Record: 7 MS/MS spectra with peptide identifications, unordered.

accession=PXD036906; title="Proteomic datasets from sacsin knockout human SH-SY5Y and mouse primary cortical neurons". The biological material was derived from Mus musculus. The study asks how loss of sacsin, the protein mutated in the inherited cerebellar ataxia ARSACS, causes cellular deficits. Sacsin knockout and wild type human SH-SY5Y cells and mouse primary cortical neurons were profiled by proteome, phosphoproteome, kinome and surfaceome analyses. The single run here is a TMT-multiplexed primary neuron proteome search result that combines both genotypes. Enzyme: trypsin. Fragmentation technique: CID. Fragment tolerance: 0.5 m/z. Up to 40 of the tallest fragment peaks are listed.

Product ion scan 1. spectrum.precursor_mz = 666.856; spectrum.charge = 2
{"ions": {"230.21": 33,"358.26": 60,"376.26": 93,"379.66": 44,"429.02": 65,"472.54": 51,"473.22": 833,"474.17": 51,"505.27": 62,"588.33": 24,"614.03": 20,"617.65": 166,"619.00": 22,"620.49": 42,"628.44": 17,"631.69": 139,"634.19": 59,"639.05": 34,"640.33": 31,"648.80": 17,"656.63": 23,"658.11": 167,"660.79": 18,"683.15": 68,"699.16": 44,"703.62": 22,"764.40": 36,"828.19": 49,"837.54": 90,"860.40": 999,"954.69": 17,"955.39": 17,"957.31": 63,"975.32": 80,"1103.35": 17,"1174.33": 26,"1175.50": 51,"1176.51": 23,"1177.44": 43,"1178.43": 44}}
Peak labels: y5 = 860.40 | b2 = 473.22 | precursor-H2O++ = 658.11 | y1 = 376.26 | y6 = 975.32 | y2 = 505.27 | y3 = 634.19 | b2 iso1 = 474.17 | b5 = 828.19 | b4 = 699.16
Proposed sequence: [+229.1629]-QDPEEEK[+229.1629] (prob. 0.99)
Calculated mass: 1331.6975 Da
Precursor neutral mass: 1331.697 Da

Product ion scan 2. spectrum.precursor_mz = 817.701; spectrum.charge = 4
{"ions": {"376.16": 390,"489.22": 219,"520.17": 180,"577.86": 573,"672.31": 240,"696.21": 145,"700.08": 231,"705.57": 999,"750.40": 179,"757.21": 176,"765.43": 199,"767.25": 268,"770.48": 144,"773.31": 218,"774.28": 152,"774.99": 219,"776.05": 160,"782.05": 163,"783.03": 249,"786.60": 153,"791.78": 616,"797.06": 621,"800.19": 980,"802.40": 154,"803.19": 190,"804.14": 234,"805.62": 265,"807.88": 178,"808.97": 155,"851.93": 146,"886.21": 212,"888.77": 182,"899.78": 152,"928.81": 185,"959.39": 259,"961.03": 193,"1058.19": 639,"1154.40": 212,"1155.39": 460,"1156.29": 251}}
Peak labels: y8++ = 577.86 | b20++ = 1155.39 | y1 = 376.16 | b16++ = 959.39 | b11++ or b4-H2O = 672.31 | b5 = 804.14 | y8 = 1154.40 | b13++ = 786.60 | b14++ = 851.93
Proposed sequence: [+229.1629]-LIPHNPNAGLSDLMTNPVPVPEVQEK[+229.1629] (prob. 0.90)
Calculated mass: 3266.7739 Da
Source protein: Ryanodine receptor 2 (Ryr2, E9Q401)
Precursor neutral mass: 3266.775 Da

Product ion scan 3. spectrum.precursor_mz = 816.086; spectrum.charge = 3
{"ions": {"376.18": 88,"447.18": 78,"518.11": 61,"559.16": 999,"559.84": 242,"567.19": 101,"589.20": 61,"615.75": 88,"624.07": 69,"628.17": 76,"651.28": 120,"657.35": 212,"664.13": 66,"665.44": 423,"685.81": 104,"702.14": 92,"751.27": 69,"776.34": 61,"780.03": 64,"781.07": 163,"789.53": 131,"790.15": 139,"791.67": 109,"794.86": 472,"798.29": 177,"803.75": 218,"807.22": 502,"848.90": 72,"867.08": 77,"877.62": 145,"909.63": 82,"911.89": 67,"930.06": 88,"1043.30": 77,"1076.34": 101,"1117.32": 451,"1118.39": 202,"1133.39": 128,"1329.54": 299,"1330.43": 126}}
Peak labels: y10++ = 559.16 | y10 = 1117.32 | b11++ = 665.44 | b11 = 1329.54 | y12++ = 657.35 | y10 iso1 = 1118.39 | b9 = 1133.39 | b11 iso1 = 1330.43 | y13++ = 685.81 | b8 = 1076.34 | y4 = 567.19 | b5++ = 376.18 | b10++ = 615.75 | y16++ = 848.90 | y5 = 624.07 | b5 = 751.27 | b16++ = 911.89 | b4 = 664.13 | y7-H2O = 776.34
Proposed sequence: [+229.1629]-SVTFSPDLGPVPPEGLGDYNR (prob. 0.90)
Calculated mass: 2445.2379 Da
Source protein: Calmodulin-regulated spectrin-associated protein 3 (Camsap3, Q80VC9)
Precursor neutral mass: 2445.236 Da

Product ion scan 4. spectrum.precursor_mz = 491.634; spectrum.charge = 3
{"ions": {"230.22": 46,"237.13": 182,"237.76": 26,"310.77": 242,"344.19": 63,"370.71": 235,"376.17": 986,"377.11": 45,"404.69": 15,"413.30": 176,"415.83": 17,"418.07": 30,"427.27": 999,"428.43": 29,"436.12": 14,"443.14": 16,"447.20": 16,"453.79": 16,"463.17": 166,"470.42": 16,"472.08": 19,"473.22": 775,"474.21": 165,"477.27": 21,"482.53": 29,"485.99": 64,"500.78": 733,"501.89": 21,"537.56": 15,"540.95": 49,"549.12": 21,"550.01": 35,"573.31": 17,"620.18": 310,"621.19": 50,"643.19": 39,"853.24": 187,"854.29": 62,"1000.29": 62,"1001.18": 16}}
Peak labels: b6++ = 427.27 | y1 = 376.17 | y2 = 473.22 | b7++ = 500.78 | y3 = 620.18 | y3++ = 310.77 | b5++ = 370.71 | b6 = 853.24 | y2++ = 237.13 | y2 iso1 = 474.21 | b6 iso1 = 854.29 | b7 = 1000.29 | y3 iso1 = 621.19 | y1 iso1 = 377.11 | b4 = 643.19 | b6-H2O++ = 418.07 | b8++ = 549.12 | b7 iso1 = 1001.18
Proposed sequence: [+229.1629]-GLENPLFPK[+229.1629] (prob. 0.99)
Calculated mass: 1471.8804 Da
Precursor neutral mass: 1471.880 Da

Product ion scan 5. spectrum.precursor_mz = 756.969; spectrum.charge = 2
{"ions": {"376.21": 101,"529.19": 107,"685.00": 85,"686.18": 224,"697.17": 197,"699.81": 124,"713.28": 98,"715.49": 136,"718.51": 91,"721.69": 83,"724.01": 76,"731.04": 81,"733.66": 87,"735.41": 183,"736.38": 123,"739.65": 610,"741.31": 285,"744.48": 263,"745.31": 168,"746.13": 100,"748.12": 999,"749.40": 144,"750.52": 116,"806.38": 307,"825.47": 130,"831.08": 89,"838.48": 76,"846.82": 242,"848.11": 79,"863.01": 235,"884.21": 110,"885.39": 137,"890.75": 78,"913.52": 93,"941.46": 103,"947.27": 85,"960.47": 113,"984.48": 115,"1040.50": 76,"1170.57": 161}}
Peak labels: precursor-H2O++ = 748.12 | y11 = 1170.57 | y8 = 885.39 | b5 = 715.49 | y9 = 984.48 | b3 = 529.19 | b7 = 941.46 | a7 = 913.52 | b8 = 1040.50
Proposed sequence: [+229.1629]-LSVVSLLVNSPR (prob. 0.99)
Calculated mass: 1511.9238 Da
Precursor neutral mass: 1511.923 Da

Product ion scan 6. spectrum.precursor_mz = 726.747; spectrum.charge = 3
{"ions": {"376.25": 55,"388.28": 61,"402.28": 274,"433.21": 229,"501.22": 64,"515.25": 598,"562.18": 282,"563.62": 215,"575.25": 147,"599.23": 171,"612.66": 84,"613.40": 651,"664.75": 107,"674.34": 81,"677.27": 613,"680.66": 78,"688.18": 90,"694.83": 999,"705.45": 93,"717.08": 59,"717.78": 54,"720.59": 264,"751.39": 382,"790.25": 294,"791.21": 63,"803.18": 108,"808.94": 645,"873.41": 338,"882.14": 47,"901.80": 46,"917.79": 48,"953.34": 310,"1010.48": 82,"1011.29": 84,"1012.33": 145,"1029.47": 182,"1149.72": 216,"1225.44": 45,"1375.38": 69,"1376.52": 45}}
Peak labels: b8++ = 694.83 | b7++ = 613.40 | b10++ = 808.94 | y4 = 677.27 | b5++ = 515.25 | b9++ = 751.39 | b11++ = 873.41 | y6 = 953.34 | y5 = 790.25 | y3 = 562.18 | b3++ = 402.28 | precursor-H2O+++ = 720.59 | y2 = 433.21 | b6++ = 563.62 | b5 = 1029.47 | y8++ = 575.25 | y10++ = 688.18 | b2 = 674.34 | y5 iso1 = 791.21 | y1 = 376.25 | b12++ = 901.80 | b7 = 1225.44
Proposed sequence: [+229.1629]-K[+229.1629]SEPEPVYIDEGK[+229.1629] (prob. 0.99)
Calculated mass: 2177.2188 Da
Source protein: Signal transducing adapter molecule 2 (Stam2, O88811)
Precursor neutral mass: 2177.219 Da

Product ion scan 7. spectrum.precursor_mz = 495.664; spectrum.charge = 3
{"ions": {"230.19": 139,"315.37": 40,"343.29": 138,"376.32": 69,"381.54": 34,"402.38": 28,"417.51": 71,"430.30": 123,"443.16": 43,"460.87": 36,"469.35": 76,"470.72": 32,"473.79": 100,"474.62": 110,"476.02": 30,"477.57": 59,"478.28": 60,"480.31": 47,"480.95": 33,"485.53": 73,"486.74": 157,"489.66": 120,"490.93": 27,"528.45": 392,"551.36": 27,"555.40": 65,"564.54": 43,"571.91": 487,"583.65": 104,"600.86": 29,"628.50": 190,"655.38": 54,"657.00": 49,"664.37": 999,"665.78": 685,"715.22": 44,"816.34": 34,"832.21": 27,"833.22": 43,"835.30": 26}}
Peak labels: y6++ = 571.91 | y5++ = 528.45 | b1 = 343.29 | b2 = 430.30 | precursor-H2O+++ = 489.66 | y1 = 376.32 | b6++ = 555.40 | a1 = 315.37 | a2 = 402.38
Proposed sequence: [+229.1629]-LSPPQK[+229.1629]K[+229.1629] (prob. 0.98)
Calculated mass: 1483.9695 Da
Source protein: Protein phosphatase 1 regulatory subunit 14C (Ppp1r14c, Q8R4S0)
Precursor neutral mass: 1483.970 Da